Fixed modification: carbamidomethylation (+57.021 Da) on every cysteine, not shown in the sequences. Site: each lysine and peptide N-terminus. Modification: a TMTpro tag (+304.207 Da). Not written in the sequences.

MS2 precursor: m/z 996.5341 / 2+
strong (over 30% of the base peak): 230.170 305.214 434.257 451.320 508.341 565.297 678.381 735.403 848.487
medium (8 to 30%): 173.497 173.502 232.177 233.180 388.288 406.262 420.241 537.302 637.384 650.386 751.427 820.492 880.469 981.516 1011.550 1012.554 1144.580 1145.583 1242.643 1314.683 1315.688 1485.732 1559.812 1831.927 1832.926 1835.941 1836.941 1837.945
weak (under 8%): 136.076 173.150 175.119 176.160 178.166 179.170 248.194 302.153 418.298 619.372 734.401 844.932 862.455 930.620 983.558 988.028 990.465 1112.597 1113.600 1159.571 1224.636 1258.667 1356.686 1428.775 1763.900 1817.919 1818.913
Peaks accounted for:
451.32 y1 +K
508.34 y2 +G
637.38 y3 +E
751.43 y4 +N
880.47 y5 +E
981.52 y6 +T
1144.58 y7 +Y
1314.68 y9 +GL
434.26 b1 +E
565.30 b2 +M
678.38 b3 +L
735.40 b4 +G
848.49 b5 +L
1011.55 b6 +Y
1112.60 b7 +T
619.37 y3-H2O
734.40 y4-NH3
862.46 y5-H2O
406.26 a1
537.30 a2
650.39 a3
820.49 a5
983.56 a6
988.03 p-NH3++
302.15 int. MLG
136.08 immonium Y
305.21 intact tag
1012.55 b6 13C
1145.58 y7 13C
1315.69 y9 13C
Leading candidate: EMLGLYTENEGK
Posterior probability: 99%
Next best: -
Modified residues: only the fixed ones
Mass error: +0.3 ppm
Matched intensity: 69%
Bonds covered: 11 of 11
From protein: Heat shock 70 kDa protein 4 (Hspa4, O88600)
Species: Rattus norvegicus
Observed mass: 1991.054 Da

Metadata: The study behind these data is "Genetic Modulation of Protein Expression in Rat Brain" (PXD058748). Origin (species): Rattus norvegicus. The sample: material: whole brain. Cleaved with trypsin. The measurements used Orbitrap Fusion as the mass spectrometer and HCD for fragmentation.